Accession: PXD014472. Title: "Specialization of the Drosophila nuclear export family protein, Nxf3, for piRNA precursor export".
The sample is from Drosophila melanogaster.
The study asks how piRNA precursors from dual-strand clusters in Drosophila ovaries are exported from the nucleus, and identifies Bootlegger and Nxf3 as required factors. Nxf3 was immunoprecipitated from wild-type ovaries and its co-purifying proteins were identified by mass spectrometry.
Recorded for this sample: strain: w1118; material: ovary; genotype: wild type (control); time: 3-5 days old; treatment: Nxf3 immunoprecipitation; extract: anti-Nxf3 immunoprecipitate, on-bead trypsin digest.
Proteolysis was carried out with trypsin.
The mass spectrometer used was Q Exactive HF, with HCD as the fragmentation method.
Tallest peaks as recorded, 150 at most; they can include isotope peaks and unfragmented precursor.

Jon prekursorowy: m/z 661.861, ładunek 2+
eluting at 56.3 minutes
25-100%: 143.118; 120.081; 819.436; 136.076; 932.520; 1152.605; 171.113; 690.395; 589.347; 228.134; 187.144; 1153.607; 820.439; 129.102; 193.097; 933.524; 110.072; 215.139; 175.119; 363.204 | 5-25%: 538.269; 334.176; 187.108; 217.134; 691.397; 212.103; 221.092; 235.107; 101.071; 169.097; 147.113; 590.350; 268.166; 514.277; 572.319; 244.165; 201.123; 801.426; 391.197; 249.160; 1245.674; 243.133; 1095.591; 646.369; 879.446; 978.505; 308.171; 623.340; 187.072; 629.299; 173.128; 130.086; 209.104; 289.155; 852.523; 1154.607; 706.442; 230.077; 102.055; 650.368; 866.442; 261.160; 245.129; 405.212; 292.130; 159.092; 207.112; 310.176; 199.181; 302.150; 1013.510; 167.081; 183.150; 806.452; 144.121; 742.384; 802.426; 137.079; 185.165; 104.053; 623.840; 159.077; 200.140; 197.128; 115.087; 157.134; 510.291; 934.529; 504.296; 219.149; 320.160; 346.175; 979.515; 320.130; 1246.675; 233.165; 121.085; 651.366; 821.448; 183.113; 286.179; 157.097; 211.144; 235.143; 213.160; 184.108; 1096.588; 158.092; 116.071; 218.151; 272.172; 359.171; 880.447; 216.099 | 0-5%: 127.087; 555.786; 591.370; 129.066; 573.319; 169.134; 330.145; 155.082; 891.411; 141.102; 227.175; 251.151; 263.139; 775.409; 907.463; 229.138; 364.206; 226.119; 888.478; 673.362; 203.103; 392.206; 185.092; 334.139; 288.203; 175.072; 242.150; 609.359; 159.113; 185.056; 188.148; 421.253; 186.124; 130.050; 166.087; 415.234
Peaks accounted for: 143.118 a2; 120.081 imm F; 819.436 y7; 136.076 imm Y; 932.520 y8; 1152.605 y10; 171.113 b2; 690.395 y6; 589.347 y5; 228.134 b3; 1153.607 y10 13C; 820.439 y7 13C; 129.102 int(VG-CO); 193.097 int(GY-CO); 933.524 y8 13C; 215.139 int(IE-CO); 175.119 y1; 363.204 a4; 334.176 int(GYI); 217.134 int(PF-CO); 691.397 y6 13C; 221.092 int(GY); 590.350 y5 13C; 572.319 y5-NH3; 801.426 y7-H2O; 391.197 b4; 243.133 int(IE); 1095.591 y9; 1154.607 y10 13C2; 102.055 imm E; 245.129 int(PF); 302.150 int(PFG); 144.121 a2 13C; 802.426 y7-H2O 13C; 137.079 imm Y 13C; 200.140 a3; 934.529 y8 13C2; 320.160 int(VGY); 346.175 int(TPF); 121.085 imm F 13C; 821.448 y7 13C2; 157.097 int(VG); 1096.588 y9 13C; 158.092 y1-NH3; 573.319 y5-NH3 13C; 229.138 b3 13C; 364.206 a4 13C; 673.362 y6-NH3; 288.203 y2; 415.234 int(PFGL)
Proposed sequence: AVGYIETPFGLR
Confidence: very strong, 99%
Not ruled out: nothing close
PTMs: none
Bond coverage: 8 of 11
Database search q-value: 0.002
Measured neutral mass: 1321.707 Da